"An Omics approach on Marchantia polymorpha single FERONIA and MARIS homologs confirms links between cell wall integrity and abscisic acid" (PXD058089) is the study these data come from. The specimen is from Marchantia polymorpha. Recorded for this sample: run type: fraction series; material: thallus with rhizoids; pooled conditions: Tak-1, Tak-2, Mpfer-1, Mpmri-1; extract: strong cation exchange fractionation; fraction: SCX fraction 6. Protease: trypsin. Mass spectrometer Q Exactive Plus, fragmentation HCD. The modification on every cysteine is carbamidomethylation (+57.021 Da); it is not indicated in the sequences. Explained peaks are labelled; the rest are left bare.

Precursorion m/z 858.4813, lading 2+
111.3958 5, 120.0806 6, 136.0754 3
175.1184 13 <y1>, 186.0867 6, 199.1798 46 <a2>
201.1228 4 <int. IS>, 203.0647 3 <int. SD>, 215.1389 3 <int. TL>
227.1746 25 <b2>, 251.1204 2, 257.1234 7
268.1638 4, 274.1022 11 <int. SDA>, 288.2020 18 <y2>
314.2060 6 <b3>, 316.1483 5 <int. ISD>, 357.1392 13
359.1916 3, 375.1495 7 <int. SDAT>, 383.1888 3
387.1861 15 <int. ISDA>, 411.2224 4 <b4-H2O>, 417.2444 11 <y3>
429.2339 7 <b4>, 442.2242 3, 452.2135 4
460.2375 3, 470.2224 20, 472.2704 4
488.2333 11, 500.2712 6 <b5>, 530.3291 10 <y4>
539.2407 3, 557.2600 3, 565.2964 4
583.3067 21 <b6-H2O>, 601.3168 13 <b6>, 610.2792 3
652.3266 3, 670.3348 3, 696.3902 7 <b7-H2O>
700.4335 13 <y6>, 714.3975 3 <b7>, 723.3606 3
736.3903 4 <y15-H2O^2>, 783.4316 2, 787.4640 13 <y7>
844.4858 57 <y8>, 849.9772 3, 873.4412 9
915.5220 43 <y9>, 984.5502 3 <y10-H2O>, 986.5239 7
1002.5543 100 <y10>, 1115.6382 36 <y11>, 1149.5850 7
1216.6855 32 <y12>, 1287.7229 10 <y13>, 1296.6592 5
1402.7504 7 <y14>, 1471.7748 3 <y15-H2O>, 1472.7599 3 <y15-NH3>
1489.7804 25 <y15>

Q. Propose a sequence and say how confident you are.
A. LISDATLSAGSGIIELR
Confidence in the match: 99%
Competing matches: none close

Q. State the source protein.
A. Prohibitin (MARPO_0040s0040, A0A2R6X2L7), residues 224 to 240.

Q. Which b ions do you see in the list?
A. b2, b3, b4, b5, b6 and b7.

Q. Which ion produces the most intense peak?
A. The peak at m/z 1002.5543 is the ion y10, which here means the last 10 residues (SAGSGIIELR), charge 1+.